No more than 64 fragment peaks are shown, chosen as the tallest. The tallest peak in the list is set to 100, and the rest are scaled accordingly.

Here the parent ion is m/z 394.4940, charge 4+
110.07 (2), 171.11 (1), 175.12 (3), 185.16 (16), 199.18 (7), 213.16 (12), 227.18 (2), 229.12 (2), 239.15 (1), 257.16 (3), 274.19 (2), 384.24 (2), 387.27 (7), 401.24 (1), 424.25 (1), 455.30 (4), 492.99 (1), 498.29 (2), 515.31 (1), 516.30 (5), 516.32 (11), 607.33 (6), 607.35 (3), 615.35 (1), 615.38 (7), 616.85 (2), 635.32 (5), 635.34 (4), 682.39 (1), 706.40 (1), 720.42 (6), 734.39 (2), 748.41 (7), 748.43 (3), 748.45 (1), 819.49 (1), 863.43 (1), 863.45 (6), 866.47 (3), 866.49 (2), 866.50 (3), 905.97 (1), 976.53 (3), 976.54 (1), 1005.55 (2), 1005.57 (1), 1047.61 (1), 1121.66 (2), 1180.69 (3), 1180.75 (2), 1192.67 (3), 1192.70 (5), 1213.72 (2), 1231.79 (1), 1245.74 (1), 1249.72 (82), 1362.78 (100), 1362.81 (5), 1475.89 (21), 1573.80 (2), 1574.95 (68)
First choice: VLIGAVRGGHVEIVR
Match confidence: near certain, 99%
Could also be: none
Mods: none | Monoisotopic mass: 1573.9416 Da | Explained intensity: 55% | Protein: Kinase D-interacting substrate of 220 kDa (KIDINS220, Q9ULH0) | Protein positions: 272-286 | Observed mass: 1573.947 Da | Order not shown by the fragments: V6-R7, G8-H10
Fragment assignments:
110.07 2 imm(H)
171.11 1 unassigned
175.12 3 y1
185.16 16 a2
199.18 7 unassigned
213.16 12 b2
227.18 2 unassigned
229.12 2 unassigned
239.15 1 unassigned
257.16 3 y2-NH3
274.19 2 y2
384.24 2 internal-GAVR
387.27 7 y3
401.24 1 unassigned
424.25 1 unassigned
455.30 4 unassigned
492.99 1 unassigned
498.29 2 unassigned
515.31 1 unassigned
516.30 5 unassigned
516.32 11 y4
607.33 6 unassigned
607.35 3 unassigned
615.35 1 unassigned
615.38 7 y5
616.85 2 y12-NH3^2
635.32 5 unassigned
635.34 4 unassigned
682.39 1 unassigned
706.40 1 unassigned
720.42 6 unassigned
734.39 2 unassigned
748.41 7 unassigned
748.43 3 unassigned
748.45 1 unassigned
819.49 1 unassigned
863.43 1 unassigned
863.45 6 unassigned
866.47 3 unassigned
866.49 2 y8
866.50 3 unassigned
905.97 1 unassigned
976.53 3 unassigned
976.54 1 unassigned
1005.55 2 unassigned
1005.57 1 y9-NH3
1047.61 1 unassigned
1121.66 2 y10
1180.69 3 unassigned
1180.75 2 unassigned
1192.67 3 unassigned
1192.70 5 y11
1213.72 2 unassigned
1231.79 1 unassigned
1245.74 1 unassigned
1249.72 82 y12
1362.78 100 unassigned
1362.81 5 y13
1475.89 21 y14
1573.80 2 unassigned
1574.95 68 p

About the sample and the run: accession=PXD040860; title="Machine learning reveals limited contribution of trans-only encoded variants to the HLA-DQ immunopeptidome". Sampled organism(s): Homo sapiens. Experimental condition: run type: fraction series; strain: IHW09090; material: HLA-homozygous B lymphoblastoid cells; medium: RPMI with 15% fetal bovine serum and sodium pyruvate; extract: HLA-DQ-bound peptides (SPVL3 antibody affinity eluate); fraction: RP-HPLC fraction 20. The peptides were analyzed without enzymatic digestion. Data acquired on TripleTOF 5600.